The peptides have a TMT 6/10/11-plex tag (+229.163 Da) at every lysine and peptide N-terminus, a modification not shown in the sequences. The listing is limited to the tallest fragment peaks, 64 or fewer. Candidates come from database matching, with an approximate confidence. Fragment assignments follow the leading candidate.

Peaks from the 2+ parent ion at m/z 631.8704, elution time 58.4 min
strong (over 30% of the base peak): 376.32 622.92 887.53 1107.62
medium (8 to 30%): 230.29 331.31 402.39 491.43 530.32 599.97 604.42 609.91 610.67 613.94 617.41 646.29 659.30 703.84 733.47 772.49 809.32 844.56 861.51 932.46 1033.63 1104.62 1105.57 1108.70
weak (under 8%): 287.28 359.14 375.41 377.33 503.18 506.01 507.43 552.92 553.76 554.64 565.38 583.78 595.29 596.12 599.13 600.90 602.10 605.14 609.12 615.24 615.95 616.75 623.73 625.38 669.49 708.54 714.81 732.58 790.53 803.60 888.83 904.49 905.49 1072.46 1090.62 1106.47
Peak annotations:
376.32,y1
491.43,y2
604.42,y3
733.47,y4
861.51,y5
932.46,y6
331.31,b1
402.39,b2
530.32,b3
659.30,b4
772.49,b5
887.53,b6
844.56,y5-NH3
622.92,p-H2O^2
377.33,y1+i
What it could be:
  TAQELDK - 99%
PTMs: only the fixed ones
Elemental formula: C49[13C]8H97N11[15N]2O18
Intensity explained: 49%
Bond coverage: 6 of 6
Observed mass: 1261.726 Da
Stretches of unproven order: none

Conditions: Digestion enzyme: trypsin. Fragmentation by CID; spectra measured on Orbitrap Fusion Lumos. Fragment m/z values are accurate only to about 0.5.